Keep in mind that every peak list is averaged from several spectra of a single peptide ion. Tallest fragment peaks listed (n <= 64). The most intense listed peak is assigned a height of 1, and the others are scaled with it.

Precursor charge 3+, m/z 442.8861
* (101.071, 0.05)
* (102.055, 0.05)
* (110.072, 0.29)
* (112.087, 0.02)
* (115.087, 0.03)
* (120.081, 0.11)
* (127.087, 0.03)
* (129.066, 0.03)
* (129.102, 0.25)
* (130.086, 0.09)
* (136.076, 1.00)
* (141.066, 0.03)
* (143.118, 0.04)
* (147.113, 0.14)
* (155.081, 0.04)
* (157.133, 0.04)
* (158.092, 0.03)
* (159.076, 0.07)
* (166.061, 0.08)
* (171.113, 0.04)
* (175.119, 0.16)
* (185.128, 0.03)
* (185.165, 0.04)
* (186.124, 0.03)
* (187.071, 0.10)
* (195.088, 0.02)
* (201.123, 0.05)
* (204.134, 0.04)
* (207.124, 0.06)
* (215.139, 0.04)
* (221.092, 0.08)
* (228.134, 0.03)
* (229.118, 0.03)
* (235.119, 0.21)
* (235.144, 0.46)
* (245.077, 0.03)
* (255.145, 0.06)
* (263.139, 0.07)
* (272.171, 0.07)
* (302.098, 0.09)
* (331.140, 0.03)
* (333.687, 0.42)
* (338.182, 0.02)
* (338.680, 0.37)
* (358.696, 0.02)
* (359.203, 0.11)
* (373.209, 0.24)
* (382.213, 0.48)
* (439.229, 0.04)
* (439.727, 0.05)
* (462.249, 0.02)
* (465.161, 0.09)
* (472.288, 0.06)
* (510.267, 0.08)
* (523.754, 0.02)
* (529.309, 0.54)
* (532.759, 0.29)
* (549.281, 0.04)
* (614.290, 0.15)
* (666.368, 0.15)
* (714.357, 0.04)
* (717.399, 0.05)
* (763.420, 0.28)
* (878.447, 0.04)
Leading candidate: VYGEDPHGLSPR (prob. 0.99)
Calculated monoisotopic mass: 1325.6364 Da
Protein match: Type I restriction enzyme EcoKI methylase subunit (hsdM, P08957)
Location: 404-415
Residues the ladder does not order: G3-E4
Ions assigned: 102.055 -> Imm-E, 110.072 -> Imm-H, 112.087 -> Imm-R-NH3, 136.076 -> Imm-Y, 143.118 -> int(GL-CO), 158.092 -> y1-NH3+, 159.076 -> int(GE-CO), 171.113 -> int(GL), 175.119 -> y1+, 187.071 -> int(GE), 195.088 -> int(HG), 201.123 -> int(LS), 207.124 -> int(PH-CO), 221.092 -> int(YG), 228.134 -> y4-NH3++, 235.119 -> int(PH), 235.144 -> a2+, 245.077 -> int(ED), 255.145 -> y2-NH3+, 263.139 -> b2+, 272.171 -> y2+, 302.098 -> int(GED), 333.687 -> y6++, 359.203 -> y3+, 373.209 -> y7-H2O++, 382.213 -> y7++, 439.727 -> y8++, 465.161 -> int(YGED), 472.288 -> y4+, 523.754 -> y10-H2O++, 529.309 -> y5+, 532.759 -> y10++, 614.290 -> y11++, 666.368 -> y6+, 763.420 -> y7+, 878.447 -> y8+

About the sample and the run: Sample organism: Escherichia coli. Fragmentation type: HCD.